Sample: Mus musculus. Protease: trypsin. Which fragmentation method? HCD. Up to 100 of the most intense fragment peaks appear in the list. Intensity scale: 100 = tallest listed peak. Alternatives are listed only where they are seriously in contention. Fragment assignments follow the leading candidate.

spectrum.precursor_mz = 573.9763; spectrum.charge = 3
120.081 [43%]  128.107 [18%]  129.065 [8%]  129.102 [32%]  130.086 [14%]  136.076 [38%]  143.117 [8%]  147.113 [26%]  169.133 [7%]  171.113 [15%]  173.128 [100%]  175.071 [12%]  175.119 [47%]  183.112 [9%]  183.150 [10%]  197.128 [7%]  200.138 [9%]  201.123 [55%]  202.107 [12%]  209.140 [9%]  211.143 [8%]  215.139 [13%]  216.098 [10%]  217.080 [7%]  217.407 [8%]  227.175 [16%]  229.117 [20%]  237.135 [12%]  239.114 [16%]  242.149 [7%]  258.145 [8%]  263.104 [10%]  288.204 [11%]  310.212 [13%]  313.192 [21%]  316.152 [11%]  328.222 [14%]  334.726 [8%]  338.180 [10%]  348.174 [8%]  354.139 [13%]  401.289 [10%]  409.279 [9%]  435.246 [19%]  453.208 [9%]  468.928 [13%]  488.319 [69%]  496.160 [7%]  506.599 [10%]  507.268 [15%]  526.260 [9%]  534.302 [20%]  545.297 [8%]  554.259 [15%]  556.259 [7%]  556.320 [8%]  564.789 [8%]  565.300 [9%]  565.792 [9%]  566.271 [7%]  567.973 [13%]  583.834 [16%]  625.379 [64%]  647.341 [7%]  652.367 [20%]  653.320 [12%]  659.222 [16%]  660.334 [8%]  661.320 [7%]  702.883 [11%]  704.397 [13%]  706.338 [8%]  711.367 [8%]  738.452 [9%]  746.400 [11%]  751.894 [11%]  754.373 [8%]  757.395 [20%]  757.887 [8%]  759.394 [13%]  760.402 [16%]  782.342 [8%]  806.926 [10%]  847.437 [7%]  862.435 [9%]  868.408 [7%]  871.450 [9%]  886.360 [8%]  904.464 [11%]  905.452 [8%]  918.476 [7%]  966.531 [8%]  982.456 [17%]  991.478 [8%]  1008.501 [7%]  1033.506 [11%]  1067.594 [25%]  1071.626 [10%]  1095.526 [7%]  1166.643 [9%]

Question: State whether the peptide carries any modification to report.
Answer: No, nothing to report.

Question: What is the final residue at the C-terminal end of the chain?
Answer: R, arginine.

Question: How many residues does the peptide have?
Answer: It contains 15 residues.

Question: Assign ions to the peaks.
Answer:
ion	m/z
a2	173.13
y1	175.12
b2-H2O	183.11
b2	201.12
HV-CO internal	209.14
TN internal	216.10
DT internal	217.08
II internal	227.18
LD internal	229.12
HV internal	237.14
TH internal	239.11
y2	288.20
y5 2+	313.19
b3	316.15
THV internal	338.18
DTH internal	354.14
y3	401.29
DTHV internal	453.21
y12 3+	468.93
y4	488.32
y13 3+	507.27
a5	526.26
y9 2+	534.30
b5	554.26
p-H2O 3+	567.97
y10 2+	583.83
y5	625.38
y11 2+	652.37
b6	653.32
y12 2+	702.88
y6	738.45
y13-NH3 2+	751.89
b7	754.37
y13 2+	760.40
b8	868.41
y8	966.53
b9	982.46
y9	1067.59
b10	1095.53
y10	1166.64

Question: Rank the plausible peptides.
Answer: SLDTHVTNNLHSIIR (prob. 0.99)